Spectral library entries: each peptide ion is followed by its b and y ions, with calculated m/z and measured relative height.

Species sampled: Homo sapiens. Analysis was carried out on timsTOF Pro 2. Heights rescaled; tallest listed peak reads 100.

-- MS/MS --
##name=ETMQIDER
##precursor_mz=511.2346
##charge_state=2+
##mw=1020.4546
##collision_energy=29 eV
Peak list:
304.1616: 100 [y2]
419.1885: 28 [y3]
532.2725: 25 [y4]
660.3311: 42 [y5]
791.3716: 14 [y6]
892.4193: 14 [y7]

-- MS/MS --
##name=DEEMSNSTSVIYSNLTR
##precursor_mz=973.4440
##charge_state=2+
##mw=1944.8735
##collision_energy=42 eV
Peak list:
276.1666: 51 [y2]
374.1194: 63 [b3]
505.1599: 20 [b4]
590.3256: 98 [y5]
753.3890: 100 [y6]
793.2668: 20 [b7]
866.4730: 55 [y7]
894.3146: 22 [b8]
965.5414: 73 [y8]
1052.5735: 43 [y9]

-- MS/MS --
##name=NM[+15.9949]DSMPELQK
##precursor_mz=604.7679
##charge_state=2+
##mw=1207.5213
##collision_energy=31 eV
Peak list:
275.1714: 43 [y2]
464.1446: 34 [b4]
517.2980: 16 [y4]
614.3508: 82 [y5]
745.3913: 100 [y6]
832.4233: 38 [y7]
947.4503: 18 [y8]